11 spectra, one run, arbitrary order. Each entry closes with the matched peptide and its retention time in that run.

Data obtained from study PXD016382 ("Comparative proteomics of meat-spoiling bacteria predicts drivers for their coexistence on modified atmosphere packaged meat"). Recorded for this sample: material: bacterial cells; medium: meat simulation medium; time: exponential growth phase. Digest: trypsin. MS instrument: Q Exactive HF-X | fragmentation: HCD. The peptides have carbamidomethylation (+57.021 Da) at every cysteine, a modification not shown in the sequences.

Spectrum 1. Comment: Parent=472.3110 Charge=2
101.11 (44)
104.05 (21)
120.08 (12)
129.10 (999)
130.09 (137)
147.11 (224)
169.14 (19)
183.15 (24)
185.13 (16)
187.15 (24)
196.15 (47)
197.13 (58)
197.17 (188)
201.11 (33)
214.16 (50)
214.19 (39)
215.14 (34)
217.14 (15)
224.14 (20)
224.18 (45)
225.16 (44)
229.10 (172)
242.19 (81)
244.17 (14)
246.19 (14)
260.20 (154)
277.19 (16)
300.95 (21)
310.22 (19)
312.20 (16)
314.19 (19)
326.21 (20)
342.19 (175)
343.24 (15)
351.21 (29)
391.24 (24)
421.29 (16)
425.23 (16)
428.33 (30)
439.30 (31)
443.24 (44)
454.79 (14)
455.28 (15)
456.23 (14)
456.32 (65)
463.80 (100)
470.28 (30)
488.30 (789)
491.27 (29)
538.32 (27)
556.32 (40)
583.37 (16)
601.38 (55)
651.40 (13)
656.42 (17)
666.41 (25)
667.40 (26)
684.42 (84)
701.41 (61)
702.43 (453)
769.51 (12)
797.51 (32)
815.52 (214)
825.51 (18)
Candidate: KITIPMIK 0.99
Ion assignments: [(129.10, "y1-H2O"), (488.30, "y4"), (702.43, "y6"), (147.11, "y1"), (815.52, "y7"), (342.19, "internal IPM"), (229.10, "internal PM"), (260.20, "y2"), (130.09, "y1-NH3"), (463.80, "precursor-NH3++"), (684.42, "b6"), (242.19, "b2"), (456.32, "b4"), (197.13, "internal IT-H2O"), (601.38, "y5"), (224.18, "b2-H2O"), (101.11, "a1"), (443.24, "internal TIPM"), (225.16, "b2-NH3"), (214.19, "a2"), (215.14, "internal IT"), (201.11, "internal PM-CO"), (797.51, "b7"), (439.30, "b4-NH3"), (470.28, "y4-H2O"), (428.33, "a4"), (667.40, "b6-NH3"), (666.41, "b6-H2O"), (187.15, "internal IT-CO"), (391.24, "y3"), (104.05, "imm M"), (326.21, "b3-NH3"), (656.42, "a6"), (277.19, "b5++"), (312.20, "internal TIP"), (343.24, "b3"), (455.28, "internal IPMI"), (769.51, "a7")]
Retention time: 44.2 min

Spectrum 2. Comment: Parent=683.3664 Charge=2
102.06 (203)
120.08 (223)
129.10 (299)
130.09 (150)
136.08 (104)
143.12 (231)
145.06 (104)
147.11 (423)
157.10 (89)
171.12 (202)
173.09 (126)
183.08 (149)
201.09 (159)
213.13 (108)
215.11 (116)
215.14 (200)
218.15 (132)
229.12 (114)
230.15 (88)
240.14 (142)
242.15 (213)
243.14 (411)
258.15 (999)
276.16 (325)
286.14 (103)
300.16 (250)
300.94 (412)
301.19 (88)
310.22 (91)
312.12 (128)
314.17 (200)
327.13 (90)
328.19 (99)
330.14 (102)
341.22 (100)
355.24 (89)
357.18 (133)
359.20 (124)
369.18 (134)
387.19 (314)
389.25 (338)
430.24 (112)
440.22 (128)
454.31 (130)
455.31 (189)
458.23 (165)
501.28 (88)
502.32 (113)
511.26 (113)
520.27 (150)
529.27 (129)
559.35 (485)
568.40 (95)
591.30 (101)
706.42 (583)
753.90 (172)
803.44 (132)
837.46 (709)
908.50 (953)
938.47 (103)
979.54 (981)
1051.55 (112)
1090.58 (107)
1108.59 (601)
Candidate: SGLEAAMFGLIEK 0.99
Ion assignments: [(258.15, "b3"), (979.54, "y9"), (908.50, "y8"), (837.46, "y7"), (1108.59, "y10"), (706.42, "y6"), (559.35, "y5"), (147.11, "y1"), (243.14, "internal LE"), (389.25, "y3"), (276.16, "y2"), (387.19, "b4"), (129.10, "y1-H2O"), (300.16, "internal GLE"), (143.12, "internal GL-CO"), (120.08, "imm F"), (102.06, "imm E"), (171.12, "internal GL"), (215.14, "internal LE-CO"), (314.17, "internal LEA"), (458.23, "b5"), (201.09, "internal EA"), (130.09, "y1-NH3"), (183.08, "internal EA-H2O"), (240.14, "b3-H2O"), (369.18, "b4-H2O"), (529.27, "b6"), (440.22, "b5-H2O"), (173.09, "internal EA-CO"), (359.20, "a4"), (502.32, "y4"), (511.26, "b6-H2O"), (430.24, "a5"), (1090.58, "b11"), (145.06, "b2"), (501.28, "a6"), (230.15, "a3")]
Retention time: 60.9 min

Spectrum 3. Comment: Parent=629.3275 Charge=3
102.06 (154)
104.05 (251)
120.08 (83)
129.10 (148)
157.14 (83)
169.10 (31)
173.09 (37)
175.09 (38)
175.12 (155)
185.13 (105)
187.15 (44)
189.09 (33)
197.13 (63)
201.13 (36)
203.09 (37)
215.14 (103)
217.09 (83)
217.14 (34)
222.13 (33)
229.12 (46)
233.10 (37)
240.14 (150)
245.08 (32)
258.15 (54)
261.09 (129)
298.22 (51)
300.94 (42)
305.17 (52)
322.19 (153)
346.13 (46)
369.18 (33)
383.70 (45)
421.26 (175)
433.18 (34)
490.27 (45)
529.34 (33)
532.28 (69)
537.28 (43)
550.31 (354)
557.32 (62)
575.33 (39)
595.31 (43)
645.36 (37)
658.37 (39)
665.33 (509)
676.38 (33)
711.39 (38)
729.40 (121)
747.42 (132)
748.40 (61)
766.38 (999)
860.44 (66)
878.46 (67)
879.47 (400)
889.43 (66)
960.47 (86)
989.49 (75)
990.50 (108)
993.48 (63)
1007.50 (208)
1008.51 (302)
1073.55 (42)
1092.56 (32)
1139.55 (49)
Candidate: EKFGITAMEITDEVFR 0.99
Ion assignments: [(766.38, "y6"), (665.33, "y5"), (879.47, "y7"), (550.31, "y4"), (1008.51, "y8"), (104.05, "imm M"), (1007.50, "b9"), (421.26, "y3"), (175.12, "y1"), (102.06, "a1"), (322.19, "y2"), (240.14, "b2-H2O"), (747.42, "b7"), (261.09, "internal ME"), (729.40, "b7-H2O"), (990.50, "y8-H2O"), (215.14, "internal IT"), (120.08, "imm F"), (217.09, "internal TD"), (989.49, "b9-H2O"), (878.46, "b8"), (860.44, "b8-H2O"), (197.13, "internal IT-H2O"), (557.32, "b5-H2O"), (258.15, "b2"), (305.17, "y2-NH3"), (1139.55, "y9"), (229.12, "internal EV"), (346.13, "internal TDE"), (383.70, "y6++"), (187.15, "internal IT-CO"), (575.33, "b5"), (658.37, "b6-H2O"), (175.09, "internal AM-CO"), (233.10, "internal ME-CO"), (203.09, "internal AM"), (173.09, "internal TA"), (201.13, "internal EV-CO"), (433.18, "internal TAME"), (676.38, "b6"), (189.09, "internal TD-CO"), (245.08, "internal DE")]
Retention time: 58.7 min

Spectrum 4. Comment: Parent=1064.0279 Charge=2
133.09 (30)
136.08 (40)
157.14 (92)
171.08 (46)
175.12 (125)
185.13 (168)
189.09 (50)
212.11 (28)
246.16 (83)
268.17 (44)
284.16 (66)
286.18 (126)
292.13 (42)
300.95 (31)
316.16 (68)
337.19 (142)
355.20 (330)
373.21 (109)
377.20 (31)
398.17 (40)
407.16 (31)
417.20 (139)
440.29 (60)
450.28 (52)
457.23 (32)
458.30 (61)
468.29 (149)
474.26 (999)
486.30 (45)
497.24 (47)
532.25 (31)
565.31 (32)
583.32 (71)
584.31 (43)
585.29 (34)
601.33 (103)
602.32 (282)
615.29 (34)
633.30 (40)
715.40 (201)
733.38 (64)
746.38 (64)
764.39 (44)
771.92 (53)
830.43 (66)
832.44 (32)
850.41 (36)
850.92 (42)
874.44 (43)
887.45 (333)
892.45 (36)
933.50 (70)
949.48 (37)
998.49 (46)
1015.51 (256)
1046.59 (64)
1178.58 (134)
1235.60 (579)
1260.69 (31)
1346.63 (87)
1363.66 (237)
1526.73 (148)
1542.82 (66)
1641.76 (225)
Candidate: ALTSIDYQGYQGDIQPMAR 0.99
Ion assignments: [(474.26, "y4"), (1235.60, "y11"), (887.45, "y8"), (355.20, "b4-H2O"), (602.32, "y5"), (1015.51, "y9"), (1363.66, "y12"), (1641.76, "y14"), (715.40, "y6"), (185.13, "b2"), (468.29, "b5-H2O"), (1526.73, "y13"), (417.20, "internal TSID"), (1178.58, "y10"), (286.18, "b3"), (175.12, "y1"), (373.21, "b4"), (601.33, "b6"), (157.14, "a2"), (1346.63, "y12-NH3"), (246.16, "y2"), (583.32, "b6-H2O"), (316.16, "internal SID"), (830.43, "y7"), (746.38, "b7-H2O"), (458.30, "a5"), (189.09, "internal TS"), (171.08, "internal TS-H2O"), (998.49, "y9-NH3"), (486.30, "b5"), (764.39, "b7"), (268.17, "b3-H2O"), (874.44, "b8-H2O"), (292.13, "internal YQ"), (136.08, "imm Y"), (949.48, "b9"), (892.45, "b8"), (585.29, "y5-NH3"), (457.23, "y4-NH3"), (377.20, "y3"), (407.16, "internal DYQ")]
Retention time: 48.8 min

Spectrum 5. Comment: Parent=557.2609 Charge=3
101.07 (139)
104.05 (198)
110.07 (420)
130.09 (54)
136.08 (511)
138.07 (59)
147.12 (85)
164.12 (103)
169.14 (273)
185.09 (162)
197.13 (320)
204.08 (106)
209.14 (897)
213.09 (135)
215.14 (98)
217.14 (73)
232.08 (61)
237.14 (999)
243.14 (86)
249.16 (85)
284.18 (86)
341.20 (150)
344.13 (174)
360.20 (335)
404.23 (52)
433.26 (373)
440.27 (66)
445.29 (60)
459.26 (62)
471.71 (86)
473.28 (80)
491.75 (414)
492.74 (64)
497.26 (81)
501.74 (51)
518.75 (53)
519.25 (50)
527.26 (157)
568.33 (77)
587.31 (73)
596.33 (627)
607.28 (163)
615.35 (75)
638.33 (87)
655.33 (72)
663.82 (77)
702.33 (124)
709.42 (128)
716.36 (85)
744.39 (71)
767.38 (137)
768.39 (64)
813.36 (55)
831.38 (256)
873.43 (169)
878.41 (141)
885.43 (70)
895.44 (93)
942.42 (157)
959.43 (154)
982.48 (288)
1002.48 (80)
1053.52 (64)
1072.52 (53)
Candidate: DPMLCAPTENHQTR 0.99
Ion assignments: [(110.07, "imm H"), (491.75, "y8++"), (982.48, "y8"), (104.05, "imm M"), (344.13, "b3"), (607.28, "y10++"), (185.09, "a2"), (527.26, "y9++"), (101.07, "imm Q"), (213.09, "b2"), (663.82, "y11++"), (655.33, "y5"), (885.43, "y7"), (1053.52, "y9"), (518.75, "y9-NH3++"), (404.23, "y3")]
Probable co-eluting peptide: HVPVYIQEDM[Oxidation]VGHK [z=3] - y1 147.12, b2 237.14, y2 284.18, y3 341.20, b4 433.26, y4 440.27, y5 587.31, b5 596.33, y6 702.33, b6 709.42, y7 831.38, y8 959.43, y9 1072.52
Retention time: 33.3 min

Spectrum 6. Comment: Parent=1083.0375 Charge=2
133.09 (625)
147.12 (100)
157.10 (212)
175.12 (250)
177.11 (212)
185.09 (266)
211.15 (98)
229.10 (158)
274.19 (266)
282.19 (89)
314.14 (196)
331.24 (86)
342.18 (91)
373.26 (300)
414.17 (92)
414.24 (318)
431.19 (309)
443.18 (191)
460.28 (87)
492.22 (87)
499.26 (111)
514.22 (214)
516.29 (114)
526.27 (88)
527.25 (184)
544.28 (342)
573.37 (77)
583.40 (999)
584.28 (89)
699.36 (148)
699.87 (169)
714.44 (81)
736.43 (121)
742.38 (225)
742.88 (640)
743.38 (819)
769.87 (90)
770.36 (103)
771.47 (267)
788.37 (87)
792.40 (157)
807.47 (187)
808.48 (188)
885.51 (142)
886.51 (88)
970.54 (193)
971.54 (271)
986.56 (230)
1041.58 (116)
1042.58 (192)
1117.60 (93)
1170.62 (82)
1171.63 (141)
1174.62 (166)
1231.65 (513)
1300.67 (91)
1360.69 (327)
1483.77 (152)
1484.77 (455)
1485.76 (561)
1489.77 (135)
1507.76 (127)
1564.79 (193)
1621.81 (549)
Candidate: TTNNLGGFEGGMTNGMPIVVR 0.90
Ion assignments: [(583.40, "y5"), (1621.81, "y16"), (1231.65, "y12"), (544.28, "b5"), (1360.69, "y13"), (431.19, "b4"), (373.26, "y3"), (771.47, "y7"), (185.09, "b2-H2O"), (274.19, "y2"), (175.12, "y1"), (986.56, "y9"), (1564.79, "y15"), (527.25, "b5-NH3"), (1174.62, "y11"), (885.51, "y8"), (1507.76, "y14"), (1117.60, "y10"), (414.17, "b4-NH3"), (342.18, "internal NNL"), (584.28, "b6-NH3"), (526.27, "b5-H2O"), (788.37, "b8-NH3"), (714.44, "y6")]
Retention time: 54.7 min

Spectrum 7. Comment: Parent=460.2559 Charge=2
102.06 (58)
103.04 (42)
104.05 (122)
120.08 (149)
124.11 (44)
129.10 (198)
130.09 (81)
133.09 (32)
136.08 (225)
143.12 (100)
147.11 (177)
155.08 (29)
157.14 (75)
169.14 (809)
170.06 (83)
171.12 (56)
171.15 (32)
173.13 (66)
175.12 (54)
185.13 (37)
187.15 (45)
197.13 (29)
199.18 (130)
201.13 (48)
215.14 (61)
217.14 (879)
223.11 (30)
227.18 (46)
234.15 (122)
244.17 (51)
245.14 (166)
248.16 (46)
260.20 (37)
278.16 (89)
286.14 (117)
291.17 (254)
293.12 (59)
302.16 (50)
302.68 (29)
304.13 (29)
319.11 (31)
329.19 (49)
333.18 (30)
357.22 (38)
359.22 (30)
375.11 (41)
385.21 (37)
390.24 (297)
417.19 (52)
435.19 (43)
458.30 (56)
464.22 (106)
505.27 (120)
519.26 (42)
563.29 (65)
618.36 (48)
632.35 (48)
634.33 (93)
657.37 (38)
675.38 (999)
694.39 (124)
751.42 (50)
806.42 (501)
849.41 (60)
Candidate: IMGLDVGSK 0.99
Ion assignments: [(675.38, "y7"), (217.14, "a2"), (806.42, "y8"), (390.24, "y4"), (291.17, "y3"), (129.10, "y1-H2O"), (147.11, "y1"), (245.14, "b2"), (234.15, "y2"), (104.05, "imm M"), (505.27, "y5"), (286.14, "internal GLD"), (143.12, "internal GL-CO"), (130.09, "y1-NH3"), (171.12, "internal GL"), (417.19, "internal MGLD"), (302.16, "b3"), (618.36, "y6"), (657.37, "y7-H2O"), (385.21, "internal GLDV")]
Retention time: 43.6 min

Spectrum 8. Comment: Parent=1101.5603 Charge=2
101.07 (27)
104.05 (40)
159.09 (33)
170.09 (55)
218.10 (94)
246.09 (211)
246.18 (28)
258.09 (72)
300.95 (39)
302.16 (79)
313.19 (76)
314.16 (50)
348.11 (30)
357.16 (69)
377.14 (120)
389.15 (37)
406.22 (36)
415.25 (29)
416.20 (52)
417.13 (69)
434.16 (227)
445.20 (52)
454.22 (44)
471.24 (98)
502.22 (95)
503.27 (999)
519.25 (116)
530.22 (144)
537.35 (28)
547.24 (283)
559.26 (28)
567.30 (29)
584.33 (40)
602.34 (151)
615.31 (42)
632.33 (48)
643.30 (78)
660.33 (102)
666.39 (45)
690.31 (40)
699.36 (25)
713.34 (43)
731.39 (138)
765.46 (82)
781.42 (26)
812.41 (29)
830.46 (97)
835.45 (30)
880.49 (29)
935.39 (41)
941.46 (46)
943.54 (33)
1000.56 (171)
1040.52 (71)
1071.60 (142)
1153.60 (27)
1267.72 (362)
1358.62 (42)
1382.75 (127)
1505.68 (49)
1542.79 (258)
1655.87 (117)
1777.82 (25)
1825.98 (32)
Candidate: NMMGLICDPVAGLVEVPCVK 0.99
Ion assignments: [(503.27, "y4"), (1267.72, "y12"), (547.24, "b5"), (1542.79, "y14"), (434.16, "b4"), (246.09, "b2"), (1000.56, "y9"), (602.34, "y5"), (530.22, "b5-NH3"), (1071.60, "y10"), (731.39, "y6"), (1382.75, "y13"), (377.14, "b3"), (1655.87, "y15"), (519.25, "a5"), (660.33, "b6"), (830.46, "y7"), (218.10, "a2"), (302.16, "internal MGL"), (643.30, "b6-NH3"), (258.09, "internal PC"), (417.13, "b4-NH3"), (357.16, "internal VPC"), (632.33, "a6"), (935.39, "b8"), (104.05, "imm M"), (389.15, "internal ICD"), (406.22, "y3"), (943.54, "y8"), (1825.98, "y17"), (415.25, "internal MGLI"), (246.18, "y2"), (537.35, "internal PVAGLV")]
Probable co-eluting peptide: AIQLSNAFTDQEWTFFER [z=2] - b3 313.19, y5 699.36, y10 1358.62, y11 1505.68
Retention time: 64.3 min

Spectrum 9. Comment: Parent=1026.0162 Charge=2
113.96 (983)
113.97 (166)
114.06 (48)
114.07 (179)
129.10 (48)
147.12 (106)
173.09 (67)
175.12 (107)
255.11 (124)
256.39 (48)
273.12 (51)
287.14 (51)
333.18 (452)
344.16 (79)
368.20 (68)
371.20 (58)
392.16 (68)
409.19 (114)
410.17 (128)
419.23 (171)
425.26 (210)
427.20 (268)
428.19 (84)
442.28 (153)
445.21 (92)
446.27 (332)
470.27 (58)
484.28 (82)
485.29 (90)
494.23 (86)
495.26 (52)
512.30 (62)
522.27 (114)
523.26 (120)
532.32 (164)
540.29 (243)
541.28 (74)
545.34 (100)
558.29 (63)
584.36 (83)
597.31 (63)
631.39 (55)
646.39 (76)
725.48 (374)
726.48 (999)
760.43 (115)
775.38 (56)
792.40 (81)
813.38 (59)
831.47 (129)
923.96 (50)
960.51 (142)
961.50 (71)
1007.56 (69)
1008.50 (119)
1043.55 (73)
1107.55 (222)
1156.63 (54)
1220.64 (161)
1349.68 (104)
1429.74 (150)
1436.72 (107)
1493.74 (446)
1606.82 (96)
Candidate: TANGTIGSEIM[Oxidation]EANTVIGEK 0.99
Ion assignments: [(333.18, "y3"), (1493.74, "y14"), (446.27, "y4"), (427.20, "b5-H2O"), (540.29, "b6-H2O"), (1107.55, "y10"), (1220.64, "y11"), (1429.74, "y14-CH4SO"), (960.51, "y9"), (831.47, "y8"), (255.11, "internal NGT-H2O"), (760.43, "y7"), (1436.72, "y13"), (147.12, "y1"), (1349.68, "y12"), (545.34, "y5"), (1606.82, "y15"), (445.21, "b5"), (428.19, "b5-NH3"), (344.16, "b4"), (646.39, "y6"), (1043.55, "y10-CH4SO"), (173.09, "b2"), (597.31, "b7-H2O"), (558.29, "b6"), (813.38, "b9-H2O"), (1156.63, "y11-CH4SO"), (273.12, "internal NGT"), (287.14, "b3"), (129.10, "y1-H2O")]
Retention time: 50.4 min

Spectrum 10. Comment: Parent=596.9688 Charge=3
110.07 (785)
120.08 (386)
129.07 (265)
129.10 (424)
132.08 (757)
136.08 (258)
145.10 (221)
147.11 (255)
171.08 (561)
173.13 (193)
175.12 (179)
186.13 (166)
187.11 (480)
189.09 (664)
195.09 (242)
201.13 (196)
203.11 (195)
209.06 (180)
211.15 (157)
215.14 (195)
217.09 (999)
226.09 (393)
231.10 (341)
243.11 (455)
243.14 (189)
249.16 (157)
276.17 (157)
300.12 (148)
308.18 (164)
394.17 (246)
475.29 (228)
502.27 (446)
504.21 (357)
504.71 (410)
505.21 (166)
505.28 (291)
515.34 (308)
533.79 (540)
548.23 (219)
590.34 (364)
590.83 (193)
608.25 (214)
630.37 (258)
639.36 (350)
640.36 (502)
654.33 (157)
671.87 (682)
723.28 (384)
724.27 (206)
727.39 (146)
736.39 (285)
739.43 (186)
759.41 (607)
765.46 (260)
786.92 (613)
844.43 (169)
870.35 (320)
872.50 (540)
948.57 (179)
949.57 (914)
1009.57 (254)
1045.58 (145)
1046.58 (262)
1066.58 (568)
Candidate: TDTEYIGHIEDLINR 0.90
Ion assignments: [(217.09, "b2"), (110.07, "imm H"), (671.87, "y11++"), (189.09, "a2"), (786.92, "y13++"), (759.41, "y6"), (1066.58, "y9"), (533.79, "y9++"), (872.50, "y7"), (590.34, "y10++"), (515.34, "y4"), (505.28, "y8++"), (736.39, "y12++"), (136.08, "imm Y"), (630.37, "y5"), (394.17, "internal TEY"), (175.12, "y1"), (844.43, "y14++"), (308.18, "internal IGH"), (300.12, "b3-H2O"), (727.39, "y12-H2O++")]
Retention time: 53.7 min

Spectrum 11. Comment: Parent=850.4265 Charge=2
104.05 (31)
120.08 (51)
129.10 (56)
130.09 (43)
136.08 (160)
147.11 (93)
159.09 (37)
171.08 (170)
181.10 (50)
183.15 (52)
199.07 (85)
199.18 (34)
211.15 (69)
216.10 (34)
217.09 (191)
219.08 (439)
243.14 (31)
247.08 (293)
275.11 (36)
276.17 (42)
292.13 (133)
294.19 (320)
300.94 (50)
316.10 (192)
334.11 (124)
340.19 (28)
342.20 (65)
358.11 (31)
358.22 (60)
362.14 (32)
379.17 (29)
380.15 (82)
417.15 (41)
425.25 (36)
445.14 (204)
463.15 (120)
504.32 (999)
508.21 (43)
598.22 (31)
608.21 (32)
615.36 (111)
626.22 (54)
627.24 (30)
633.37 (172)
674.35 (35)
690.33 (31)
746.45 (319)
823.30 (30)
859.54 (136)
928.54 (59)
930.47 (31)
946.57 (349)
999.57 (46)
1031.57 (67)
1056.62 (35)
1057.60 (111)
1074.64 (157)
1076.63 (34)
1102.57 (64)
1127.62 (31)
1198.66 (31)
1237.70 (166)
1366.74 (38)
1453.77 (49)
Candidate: DMSEYQSILEPIFK 0.99
Ion assignments: [(504.32, "y4"), (219.08, "a2"), (946.57, "y8"), (294.19, "y2"), (746.45, "y6"), (247.08, "b2"), (445.14, "b4-H2O"), (316.10, "b3-H2O"), (217.09, "internal SE"), (633.37, "y5"), (1237.70, "y10"), (136.08, "imm Y"), (1074.64, "y9"), (859.54, "y7"), (292.13, "internal YQ"), (334.11, "b3"), (463.15, "b4"), (615.36, "y5-H2O"), (1057.60, "y9-NH3"), (147.11, "y1"), (199.07, "internal SE-H2O"), (380.15, "internal SEY"), (211.15, "internal PI"), (358.22, "internal PIF"), (129.10, "y1-H2O"), (626.22, "b5"), (183.15, "internal PI-CO"), (120.08, "imm F"), (1453.77, "y12"), (130.09, "y1-NH3"), (508.21, "internal SEYQ"), (276.17, "y2-H2O"), (1366.74, "y11"), (1056.62, "y9-H2O"), (216.10, "internal QS"), (362.14, "internal SEY-H2O"), (608.21, "b5-H2O"), (598.22, "a5"), (104.05, "imm M"), (243.14, "internal LE"), (823.30, "b7-H2O"), (379.17, "internal YQS"), (340.19, "internal LEP")]
Retention time: 63.3 min